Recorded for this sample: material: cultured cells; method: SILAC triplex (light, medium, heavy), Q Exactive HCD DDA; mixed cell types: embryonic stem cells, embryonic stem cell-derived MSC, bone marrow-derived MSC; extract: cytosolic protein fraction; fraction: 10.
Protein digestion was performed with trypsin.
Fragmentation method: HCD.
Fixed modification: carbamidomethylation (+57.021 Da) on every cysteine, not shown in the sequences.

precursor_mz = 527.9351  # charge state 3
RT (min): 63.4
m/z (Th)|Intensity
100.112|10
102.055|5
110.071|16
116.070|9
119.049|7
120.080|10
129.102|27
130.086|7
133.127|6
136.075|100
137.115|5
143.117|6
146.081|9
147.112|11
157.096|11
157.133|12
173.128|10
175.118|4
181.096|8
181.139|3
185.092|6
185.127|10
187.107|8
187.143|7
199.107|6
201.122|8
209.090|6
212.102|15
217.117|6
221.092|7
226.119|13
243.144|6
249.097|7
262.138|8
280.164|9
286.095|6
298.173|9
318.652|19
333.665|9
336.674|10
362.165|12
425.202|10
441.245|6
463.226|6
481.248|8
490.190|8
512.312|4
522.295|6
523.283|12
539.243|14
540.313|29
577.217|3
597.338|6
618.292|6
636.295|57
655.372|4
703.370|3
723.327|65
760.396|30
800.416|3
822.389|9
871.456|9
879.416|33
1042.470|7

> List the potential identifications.
NKPTVYGVSPNYDK, almost certain, 99%

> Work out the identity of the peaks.
ion	m/z
y1-H2O	129.10
y1-NH3	130.09
imm(Y)	136.08
y1	147.11
internal-GV	157.10
internal-TV-CO	173.13
internal-PT-H2O	181.10
internal-SP	185.09
internal-VS	187.11
internal-PT	199.11
internal-TV	201.12
internal-PN	212.10
internal-YG	221.09
b2-NH3	226.12
b2	243.14
y2	262.14
internal-PTV-H2O	280.16
internal-PTV	298.17
y5(2+)	318.65
y6(2+)	362.17
y3	425.20
b4	441.25
internal-PNYD	490.19
b5-H2O	522.30
b5-NH3	523.28
y4	539.24
b5	540.31
y5-H2O	618.29
y5	636.30
b6	703.37
y6	723.33
b7	760.40
y7	822.39
y8	879.42
y9	1042.47

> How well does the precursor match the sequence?
m/z calculated: 527.9351. Resulting error: 0.0 ppm.

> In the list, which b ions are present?
b2, b4, b5, b6 and b7.